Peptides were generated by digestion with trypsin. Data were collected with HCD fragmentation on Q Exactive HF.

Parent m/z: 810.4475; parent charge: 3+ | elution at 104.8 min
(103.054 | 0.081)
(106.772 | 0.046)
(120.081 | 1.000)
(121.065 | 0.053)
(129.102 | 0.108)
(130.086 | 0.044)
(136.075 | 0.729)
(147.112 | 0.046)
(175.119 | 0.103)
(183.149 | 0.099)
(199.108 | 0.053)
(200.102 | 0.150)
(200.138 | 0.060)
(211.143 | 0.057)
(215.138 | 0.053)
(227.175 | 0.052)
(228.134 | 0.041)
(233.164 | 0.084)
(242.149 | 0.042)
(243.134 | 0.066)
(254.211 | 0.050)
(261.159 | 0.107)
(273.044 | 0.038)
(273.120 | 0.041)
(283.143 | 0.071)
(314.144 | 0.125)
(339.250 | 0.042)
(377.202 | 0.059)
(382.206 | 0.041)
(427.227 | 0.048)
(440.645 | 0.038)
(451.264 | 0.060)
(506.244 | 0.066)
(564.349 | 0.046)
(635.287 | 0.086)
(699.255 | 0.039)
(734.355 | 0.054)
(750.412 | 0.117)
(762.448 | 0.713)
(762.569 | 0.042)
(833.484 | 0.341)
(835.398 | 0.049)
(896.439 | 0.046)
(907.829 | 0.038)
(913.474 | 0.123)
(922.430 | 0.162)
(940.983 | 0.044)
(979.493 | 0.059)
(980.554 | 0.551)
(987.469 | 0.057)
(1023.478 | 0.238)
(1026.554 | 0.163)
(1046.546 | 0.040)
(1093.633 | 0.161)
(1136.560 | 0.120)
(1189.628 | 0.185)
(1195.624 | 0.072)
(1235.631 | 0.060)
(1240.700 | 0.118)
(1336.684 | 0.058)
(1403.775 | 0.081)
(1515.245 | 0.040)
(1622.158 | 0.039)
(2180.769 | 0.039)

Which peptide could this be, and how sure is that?
PLPTVNQYLYFLFAPTLIYR (confident, 99%)

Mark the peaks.
y1 at 175.119, y3 at 451.264, y4 at 564.349, y6 at 762.448, y7 at 833.484, y8 at 980.554, y9 at 1093.633, y10 at 1240.700, y11 at 1403.775, b2 at 211.143, b7 at 750.412, b8 at 913.474, b9 at 1026.554, b10 at 1189.628, b11 at 1336.684, b8-NH3 at 896.439, a2 at 183.149, int. PT at 199.108, int. TL at 215.138, int. LI at 227.175, int. FL-CO at 233.164, int. FL at 261.159, immonium F at 120.081, immonium Y at 136.075

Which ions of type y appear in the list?
y1, y3, y4, y6, y7, y8, y9, y10 and y11.

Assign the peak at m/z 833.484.
The ion y7 accounts for m/z 833.484: the last 7 residues (APTLIYR), charge 1+.

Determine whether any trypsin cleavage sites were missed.
No, none.